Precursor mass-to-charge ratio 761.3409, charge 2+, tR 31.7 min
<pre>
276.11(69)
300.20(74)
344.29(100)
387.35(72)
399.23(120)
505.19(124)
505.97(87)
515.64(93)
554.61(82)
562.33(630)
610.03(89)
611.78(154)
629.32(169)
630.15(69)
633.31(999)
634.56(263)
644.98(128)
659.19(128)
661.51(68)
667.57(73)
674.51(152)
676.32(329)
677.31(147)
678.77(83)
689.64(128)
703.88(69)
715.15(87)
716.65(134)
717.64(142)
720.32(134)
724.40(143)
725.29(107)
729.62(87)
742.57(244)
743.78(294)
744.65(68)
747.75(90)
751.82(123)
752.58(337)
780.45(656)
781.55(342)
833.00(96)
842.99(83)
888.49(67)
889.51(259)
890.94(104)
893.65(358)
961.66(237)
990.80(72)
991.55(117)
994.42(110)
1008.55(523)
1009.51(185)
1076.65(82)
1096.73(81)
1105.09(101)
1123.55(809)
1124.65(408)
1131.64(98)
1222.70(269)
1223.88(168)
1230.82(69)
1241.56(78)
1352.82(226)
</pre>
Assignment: AVEVDDIM(+15.99)AGNDEK 0.99
Calculated mass: 1520.6665 Da
Explained intensity: 64%
Source protein: GH08712p (Snr1, Q24090)
Residues: 78-91
Species: Drosophila melanogaster
Neutral mass: 1520.667 Da
Order not shown by the fragments: A1-V2, G10-N11, E13-K14
Fragment matches:
<pre>
276.11(69) [y2]
300.20(74) [b3]
344.29(100) [?]
387.35(72) [?]
399.23(120) [b4]
505.19(124) [y4 or y9^2+]
505.97(87) [?]
515.64(93) [?]
554.61(82) [?]
562.33(630) [y5]
610.03(89) [?]
611.78(154) [y11^2+]
629.32(169) [b6]
630.15(69) [b6 M+1]
633.31(999) [y6]
634.56(263) [?]
644.98(128) [?]
659.19(128) [?]
661.51(68) [?]
667.57(73) [y12-18^2+]
674.51(152) [?]
676.32(329) [y12^2+]
677.31(147) [?]
678.77(83) [?]
689.64(128) [?]
703.88(69) [?]
715.15(87) [?]
716.65(134) [?]
717.64(142) [?]
720.32(134) [?]
724.40(143) [b7-18]
725.29(107) [?]
729.62(87) [?]
742.57(244) [b7]
743.78(294) [?]
744.65(68) [?]
747.75(90) [?]
751.82(123) [?]
752.58(337) [parent-18^2+]
780.45(656) [y7]
781.55(342) [y7 M+1]
833.00(96) [?]
842.99(83) [?]
888.49(67) [?]
889.51(259) [b8]
890.94(104) [?]
893.65(358) [y8]
961.66(237) [?]
990.80(72) [?]
991.55(117) [y9-17]
994.42(110) [?]
1008.55(523) [y9]
1009.51(185) [y9 M+1]
1076.65(82) [?]
1096.73(81) [?]
1105.09(101) [?]
1123.55(809) [y10]
1124.65(408) [y10 M+1]
1131.64(98) [b11]
1222.70(269) [y11]
1223.88(168) [y11 M+1]
1230.82(69) [?]
1241.56(78) [?]
1352.82(226) [?]
</pre>

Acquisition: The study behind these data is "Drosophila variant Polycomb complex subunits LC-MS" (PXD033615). Organism: Drosophila melanogaster. Experimental condition: material: embryo nuclear extract; time: 12 to 24 h embryos; treatment: bait Jarid2; genotype: BioTAP-tagged transgenic line; method: BioTAP-XL affinity purification. The digestion used trypsin. Precursors were fragmented using CID. Low-resolution MS/MS; allow 0.5 m/z on fragment masses.